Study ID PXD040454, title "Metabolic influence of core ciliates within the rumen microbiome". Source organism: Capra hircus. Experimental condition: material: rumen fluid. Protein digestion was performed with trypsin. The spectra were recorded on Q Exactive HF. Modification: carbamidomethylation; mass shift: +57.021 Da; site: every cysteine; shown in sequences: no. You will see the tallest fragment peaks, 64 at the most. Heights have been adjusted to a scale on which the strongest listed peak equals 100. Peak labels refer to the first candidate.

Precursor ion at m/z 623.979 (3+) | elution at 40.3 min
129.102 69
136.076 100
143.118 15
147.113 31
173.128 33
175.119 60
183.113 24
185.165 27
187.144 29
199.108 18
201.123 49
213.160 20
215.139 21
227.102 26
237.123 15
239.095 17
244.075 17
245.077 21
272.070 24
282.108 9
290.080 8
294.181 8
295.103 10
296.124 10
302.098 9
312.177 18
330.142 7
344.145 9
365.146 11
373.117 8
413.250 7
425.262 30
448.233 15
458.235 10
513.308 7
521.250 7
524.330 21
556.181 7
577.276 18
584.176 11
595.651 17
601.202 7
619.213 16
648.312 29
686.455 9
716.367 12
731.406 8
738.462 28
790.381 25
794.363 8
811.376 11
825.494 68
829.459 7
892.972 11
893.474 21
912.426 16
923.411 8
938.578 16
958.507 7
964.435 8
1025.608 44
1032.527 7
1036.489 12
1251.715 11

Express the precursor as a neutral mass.
1868.915 Da. Working: subtract the proton mass 1.00728 from the m/z, then multiply by 3.

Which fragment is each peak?
imm Y: 136.08
y1: 175.12
y3: 448.23
y4: 577.28
y5: 648.31
y6: 811.38
b7: 829.46
y7: 912.43
b8: 958.51

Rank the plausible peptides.
KVLCQSLETYAELCR - 99%

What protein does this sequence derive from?
Mucin 5B, oligomeric mucus/gel-forming (A0A8C2PP52), residues 2648 to 2662 (shared; other genes: 1).

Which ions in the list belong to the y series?
y1, y3, y4, y5, y6 and y7.

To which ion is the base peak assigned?
m/z 136.076 = imm Y; the immonium ion of tyrosine.